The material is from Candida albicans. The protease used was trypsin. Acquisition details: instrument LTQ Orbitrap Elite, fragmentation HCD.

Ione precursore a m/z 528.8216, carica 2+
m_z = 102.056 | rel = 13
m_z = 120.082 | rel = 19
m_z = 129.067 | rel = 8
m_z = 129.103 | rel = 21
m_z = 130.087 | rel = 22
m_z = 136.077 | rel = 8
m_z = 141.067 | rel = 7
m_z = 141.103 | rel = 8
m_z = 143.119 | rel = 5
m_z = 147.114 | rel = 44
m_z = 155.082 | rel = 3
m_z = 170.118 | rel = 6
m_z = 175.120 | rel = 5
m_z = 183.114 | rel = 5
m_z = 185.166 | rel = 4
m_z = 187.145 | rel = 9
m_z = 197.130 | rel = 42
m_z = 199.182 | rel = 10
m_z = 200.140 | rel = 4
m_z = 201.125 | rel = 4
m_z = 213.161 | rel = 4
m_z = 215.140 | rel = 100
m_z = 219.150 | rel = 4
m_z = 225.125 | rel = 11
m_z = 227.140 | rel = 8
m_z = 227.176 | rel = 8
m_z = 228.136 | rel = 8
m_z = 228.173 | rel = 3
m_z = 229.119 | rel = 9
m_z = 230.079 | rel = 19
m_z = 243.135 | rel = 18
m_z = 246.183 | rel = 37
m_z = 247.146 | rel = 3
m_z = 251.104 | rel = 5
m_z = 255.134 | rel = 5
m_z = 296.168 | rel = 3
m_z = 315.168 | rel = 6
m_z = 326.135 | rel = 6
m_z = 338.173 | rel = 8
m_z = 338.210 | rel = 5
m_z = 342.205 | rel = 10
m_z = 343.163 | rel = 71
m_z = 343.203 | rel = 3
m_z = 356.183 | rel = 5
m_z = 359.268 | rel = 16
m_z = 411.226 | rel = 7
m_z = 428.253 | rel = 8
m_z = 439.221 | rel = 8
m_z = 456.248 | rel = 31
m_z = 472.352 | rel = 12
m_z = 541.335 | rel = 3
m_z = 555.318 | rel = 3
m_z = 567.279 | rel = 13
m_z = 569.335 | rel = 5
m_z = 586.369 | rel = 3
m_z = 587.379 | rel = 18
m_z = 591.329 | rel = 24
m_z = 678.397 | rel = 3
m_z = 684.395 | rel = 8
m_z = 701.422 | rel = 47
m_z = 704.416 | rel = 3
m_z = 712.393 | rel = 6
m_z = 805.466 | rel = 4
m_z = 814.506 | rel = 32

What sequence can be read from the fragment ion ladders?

Precursor m/z = 528.8216, charge = 2+, neutral mass = 1055.629 Da.

The y ladder begins at 19.018 (water plus a proton) and is read from the C-terminus:
y1 147.114: +128.096 = K
y2 246.183: +99.069 = V
y3 359.268: +113.085 = L/I
y4 472.352: +113.084 = L/I
y5 587.379: +115.027 = D
y6 701.422: +114.043 = N
y7 814.506: +113.084 = L/I
Last y -> MH+ (whole peptide): 242.13 = a gap that could be E + L/I, or K + N

Sequence with mass gaps: {242.13}LNDLLVK. Read L as L or I.

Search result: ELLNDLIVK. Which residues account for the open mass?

The gap of 242.13 is EL, calculated 242.127.
Whole peptide: calculated 1055.623 Da, measured 1055.629.

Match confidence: 0.99
Peaks accounted for: 102.056: a1, 129.103: y1-H2O, 130.087: y1-NH3, 147.114: y1, 185.166: int. IV-CO, 199.182: int. LL-CO, 200.140: int. LN-CO, 201.125: int. DL-CO, 213.161: int. IV, 215.140: a2, 225.125: b2-H2O, 227.176: int. LL, 228.136: int. LN, 228.173: y2-H2O, 229.119: int. DL, 230.079: int. ND, 243.135: b2, 246.183: y2, 338.210: b3-H2O, 342.205: int. DLI, 343.163: int. LND, 359.268: y3, 456.248: int. LLND, 472.352: y4, 567.279: b5-H2O, 587.379: y5, 684.395: y6-NH3, 701.422: y6, 814.506: y7